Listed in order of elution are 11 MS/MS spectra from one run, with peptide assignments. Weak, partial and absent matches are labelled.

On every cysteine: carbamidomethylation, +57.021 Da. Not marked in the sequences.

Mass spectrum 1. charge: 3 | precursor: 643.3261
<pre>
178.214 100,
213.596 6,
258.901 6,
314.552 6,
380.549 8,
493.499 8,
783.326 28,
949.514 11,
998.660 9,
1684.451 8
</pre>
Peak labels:
783.326 b7
949.514 y7
Ranking:
1. HSAQTEEPVQAK(gg)VFSR: weak, 60%

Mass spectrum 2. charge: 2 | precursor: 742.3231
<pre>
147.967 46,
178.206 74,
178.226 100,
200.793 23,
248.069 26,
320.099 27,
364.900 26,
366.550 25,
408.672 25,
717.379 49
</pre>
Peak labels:
248.069 b2
717.379 y4
Ranking:
1. SCEDFQNWK(gg)R: weak, 60%

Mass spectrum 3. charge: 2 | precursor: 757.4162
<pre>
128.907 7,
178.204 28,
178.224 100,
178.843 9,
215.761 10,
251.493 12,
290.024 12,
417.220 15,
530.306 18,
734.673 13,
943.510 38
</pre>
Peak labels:
417.220 y3
530.306 y4
943.510 y7
Ranking:
1. LSQK(gg)WQVINQR: strong, 90%

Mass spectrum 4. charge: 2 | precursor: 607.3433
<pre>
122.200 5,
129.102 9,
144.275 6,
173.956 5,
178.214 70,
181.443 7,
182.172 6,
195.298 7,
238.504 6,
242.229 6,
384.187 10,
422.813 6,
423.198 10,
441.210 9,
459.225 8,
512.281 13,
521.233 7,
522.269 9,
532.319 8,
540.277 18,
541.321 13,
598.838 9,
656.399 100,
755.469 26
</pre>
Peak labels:
129.102 y1-18
441.210 b3-18
459.225 b3
540.277 b4-18
598.838 parent-17^2+
656.399 y6
755.469 y7
Ranking:
1. ESK(gg)VPADLLK: weak, 60%

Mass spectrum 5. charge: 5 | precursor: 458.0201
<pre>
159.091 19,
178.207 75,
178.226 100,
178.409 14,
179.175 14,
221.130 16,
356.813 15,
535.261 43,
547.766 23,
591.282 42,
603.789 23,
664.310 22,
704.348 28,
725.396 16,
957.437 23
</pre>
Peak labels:
159.091 immonium W
221.130 a2
535.261 y4
547.766 y9^2+
664.310 y5
704.348 y12^2+
Ranking:
1. FTK(gg)VCEALEHGHVEWSSR: strong, 90%

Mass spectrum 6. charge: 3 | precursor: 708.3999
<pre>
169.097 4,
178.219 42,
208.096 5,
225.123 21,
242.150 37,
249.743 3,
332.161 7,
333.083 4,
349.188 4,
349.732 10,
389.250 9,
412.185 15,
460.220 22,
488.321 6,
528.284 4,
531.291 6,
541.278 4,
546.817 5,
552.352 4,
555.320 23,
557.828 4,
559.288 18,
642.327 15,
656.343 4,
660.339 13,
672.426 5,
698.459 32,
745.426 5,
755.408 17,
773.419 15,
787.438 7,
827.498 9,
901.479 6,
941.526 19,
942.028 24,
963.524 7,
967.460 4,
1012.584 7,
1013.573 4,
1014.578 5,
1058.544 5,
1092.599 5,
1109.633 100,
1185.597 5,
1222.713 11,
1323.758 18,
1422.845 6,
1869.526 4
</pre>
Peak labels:
169.097 int(PA)
225.123 b2-17
242.150 b2
332.161 int(PAY)
349.732 y5^2+
389.250 y2
412.185 int(PGQE)
460.220 int(QPAY)
488.321 y3
552.352 int(PIVK(gg))
555.320 y9^2+
559.288 int(PAYQV)
660.339 int(PAYQVT)
698.459 y5
827.498 y6
901.479 b8
941.526 y16^2+
942.028 y16^2+ 13C
1012.584 y8
1014.578 b9
1092.599 y9-17
1109.633 y9
1222.713 y10
1323.758 y11
1422.845 y12
Ranking:
1. LQPAYQVTLPGQEPIVK(gg)K: strong, 90%
2. LQPAYQVTLPGQEPIVKK(gg): very weak, 10%
The peaks do not settle the modification site.

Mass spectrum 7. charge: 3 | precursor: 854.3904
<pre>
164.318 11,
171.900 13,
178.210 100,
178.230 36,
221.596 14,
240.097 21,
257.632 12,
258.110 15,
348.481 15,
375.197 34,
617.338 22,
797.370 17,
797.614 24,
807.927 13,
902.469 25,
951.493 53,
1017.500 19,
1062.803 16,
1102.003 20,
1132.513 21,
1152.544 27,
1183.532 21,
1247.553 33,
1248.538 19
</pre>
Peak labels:
240.097 b2-18
258.110 b2
375.197 y4
617.338 y5
902.469 y8
1017.500 y9
1102.003 y19^2+
1132.513 y10
1152.544 y20^2+
1183.532 b10-18
1247.553 y11
Ranking:
1. EQTTVDHFWGLDDDGDLK(gg)GGNK: strong, 90%

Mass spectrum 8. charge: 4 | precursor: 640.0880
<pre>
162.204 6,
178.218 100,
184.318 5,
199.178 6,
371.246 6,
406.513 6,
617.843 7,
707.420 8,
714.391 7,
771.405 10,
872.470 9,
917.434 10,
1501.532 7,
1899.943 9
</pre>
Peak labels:
371.246 y3
707.420 y7-64
714.391 y6
771.405 y7
872.470 y8
917.434 b9
Ranking:
1. KGDSSAEELK(gg)LATQLTGPVM(ox)PVR: weak, 40%
2. K(gg)GDSSAEELKLATQLTGPVM(ox)PVR: very weak, 20%
The peaks do not settle the modification site.

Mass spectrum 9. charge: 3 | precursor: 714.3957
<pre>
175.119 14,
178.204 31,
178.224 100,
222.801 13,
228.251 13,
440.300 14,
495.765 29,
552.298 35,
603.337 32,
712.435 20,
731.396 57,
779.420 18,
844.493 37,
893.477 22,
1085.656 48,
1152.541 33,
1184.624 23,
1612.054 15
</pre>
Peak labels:
175.119 y1
603.337 y3
712.435 b6
731.396 y4
844.493 y5
1184.624 b10
Ranking:
1. KQQTIILDDELIQWK(gg)R: strong, 90%

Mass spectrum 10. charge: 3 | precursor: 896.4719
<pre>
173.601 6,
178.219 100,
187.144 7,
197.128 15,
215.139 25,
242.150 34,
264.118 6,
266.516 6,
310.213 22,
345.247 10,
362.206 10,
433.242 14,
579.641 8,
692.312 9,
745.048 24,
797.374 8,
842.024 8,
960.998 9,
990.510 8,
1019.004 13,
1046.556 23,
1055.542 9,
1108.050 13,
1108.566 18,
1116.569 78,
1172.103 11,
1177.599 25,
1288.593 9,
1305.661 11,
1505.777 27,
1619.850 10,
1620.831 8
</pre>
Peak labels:
187.144 a2
197.128 b2-18
215.139 b2
242.150 int(LQ)
310.213 b3-18
362.206 y3
433.242 y4
960.998 y17^2+
1046.556 y9
1108.050 y20-17^2+
1116.569 y20^2+
1172.103 y21-17^2+
1177.599 y10
1305.661 y11
1505.777 y13
Ranking:
1. LTLQPVDNSTISLQMGTNK(gg)VASQK: strong, 90%

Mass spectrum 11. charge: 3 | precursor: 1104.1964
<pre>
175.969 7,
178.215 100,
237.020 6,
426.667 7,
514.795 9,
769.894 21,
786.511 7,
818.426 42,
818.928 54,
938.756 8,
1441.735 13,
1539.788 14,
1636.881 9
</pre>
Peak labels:
769.894 y15^2+
818.426 y16^2+
818.928 y16^2+ 13C
1441.735 y14
Ranking:
1. ELQNEVEK(gg)QMNMSPPPGNAGPVIMSIEEK: weak, 60%

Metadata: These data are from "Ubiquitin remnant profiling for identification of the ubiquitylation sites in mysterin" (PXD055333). The biological source of the sample is Homo sapiens. Experimental condition: strain: HEK293T; material: cells; extract: K-ε-GG ubiquitin remnant peptide enrichment. For digestion, trypsin was used. The measurements used Orbitrap Fusion Lumos as the mass spectrometer and HCD for fragmentation.